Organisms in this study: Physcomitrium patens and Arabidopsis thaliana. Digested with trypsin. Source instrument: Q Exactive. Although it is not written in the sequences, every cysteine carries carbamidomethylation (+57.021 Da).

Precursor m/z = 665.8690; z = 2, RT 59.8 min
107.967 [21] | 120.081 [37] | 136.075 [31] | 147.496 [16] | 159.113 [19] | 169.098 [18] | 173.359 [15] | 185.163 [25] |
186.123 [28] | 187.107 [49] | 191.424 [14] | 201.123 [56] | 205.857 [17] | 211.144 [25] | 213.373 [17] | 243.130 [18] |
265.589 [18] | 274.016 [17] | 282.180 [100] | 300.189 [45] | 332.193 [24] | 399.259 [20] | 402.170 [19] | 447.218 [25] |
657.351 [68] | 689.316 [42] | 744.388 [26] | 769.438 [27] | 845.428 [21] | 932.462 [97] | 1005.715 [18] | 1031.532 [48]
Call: VSLVSTSPIDGQK (prob. 0.99)
Monoisotopic mass: 1329.7140 Da
Share of listed intensity explained: 63%
Residues the ladder does not order: V1-S2, P8-I9, G11-K13
What each peak is: 159.113 -> a2; 169.098 -> b2-H2O; 187.107 -> b2; 201.123 -> int(SL); 211.144 -> int(PI); 282.180 -> b3-H2O; 300.189 -> b3; 332.193 -> y3; 399.259 -> b4; 447.218 -> y4; 657.351 -> y6; 744.388 -> y7; 845.428 -> y8; 932.462 -> y9; 1031.532 -> y10